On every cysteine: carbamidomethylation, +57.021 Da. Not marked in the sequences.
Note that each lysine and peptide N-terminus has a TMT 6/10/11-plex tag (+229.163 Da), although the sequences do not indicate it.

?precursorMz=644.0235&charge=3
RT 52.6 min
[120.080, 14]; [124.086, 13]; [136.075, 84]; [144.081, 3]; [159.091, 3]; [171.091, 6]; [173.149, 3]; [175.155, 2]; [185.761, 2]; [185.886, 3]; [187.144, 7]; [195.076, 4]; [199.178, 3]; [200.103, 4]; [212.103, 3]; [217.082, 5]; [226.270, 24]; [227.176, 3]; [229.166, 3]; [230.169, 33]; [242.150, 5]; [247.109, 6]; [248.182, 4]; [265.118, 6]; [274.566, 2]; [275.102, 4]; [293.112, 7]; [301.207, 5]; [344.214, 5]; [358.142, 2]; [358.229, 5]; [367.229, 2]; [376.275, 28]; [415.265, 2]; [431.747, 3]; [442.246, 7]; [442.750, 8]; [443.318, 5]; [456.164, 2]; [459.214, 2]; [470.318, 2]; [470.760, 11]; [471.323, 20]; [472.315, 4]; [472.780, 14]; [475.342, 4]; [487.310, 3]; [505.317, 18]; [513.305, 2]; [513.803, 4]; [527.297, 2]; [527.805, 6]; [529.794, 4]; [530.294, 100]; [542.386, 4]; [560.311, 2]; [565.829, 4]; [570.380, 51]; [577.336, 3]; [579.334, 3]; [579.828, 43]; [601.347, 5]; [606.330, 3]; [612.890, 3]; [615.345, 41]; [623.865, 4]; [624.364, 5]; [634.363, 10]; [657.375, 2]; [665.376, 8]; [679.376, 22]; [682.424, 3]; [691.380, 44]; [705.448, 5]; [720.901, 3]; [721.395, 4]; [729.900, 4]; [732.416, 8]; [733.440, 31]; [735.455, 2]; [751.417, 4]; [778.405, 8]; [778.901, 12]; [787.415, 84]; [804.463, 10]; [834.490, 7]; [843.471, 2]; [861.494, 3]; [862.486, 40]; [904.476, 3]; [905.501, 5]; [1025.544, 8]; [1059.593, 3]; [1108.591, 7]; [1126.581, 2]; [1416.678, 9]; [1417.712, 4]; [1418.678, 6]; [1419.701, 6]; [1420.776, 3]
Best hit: AGLVYEYTLGEEK - 99%
PTMs: only the fixed ones; Monoisotopic mass: 1929.0501 Da; Explained intensity: 40%; Backbone bonds with an ion: 11 of 12; Cleavage: one end was not made by the enzyme; Residues the ladder does not order: L3-V4
Interpreted peaks: 136.075 is imm Y; 230.169 is intact tag; 301.207 is b(1); 358.229 is b(2); 376.275 is y(1); 443.318 is a(3); 487.310 is y(2)-H2O; 505.317 is y(2); 542.386 is a(4); 570.380 is b(4); 634.363 is y(3); 691.380 is y(4); 705.448 is a(5); 733.440 is b(5); 778.405 is y(11)-NH3^2; 778.901 is y(11)-NH3^2 iso1; 804.463 is y(5); 834.490 is a(6); 862.486 is b(6); 905.501 is y(6); 1025.544 is b(7); 1108.591 is b(8)-H2O; 1126.581 is b(8)

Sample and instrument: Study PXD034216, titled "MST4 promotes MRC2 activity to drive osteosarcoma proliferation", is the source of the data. Sample organism: Homo sapiens. The sample: strain: SaOS-2; material: osteosarcoma cells; tmt mix: MST4 overexpression and empty vector control, three replicates each. Protein digestion was performed with trypsin. Spectra were recorded on Orbitrap Fusion using HCD fragmentation.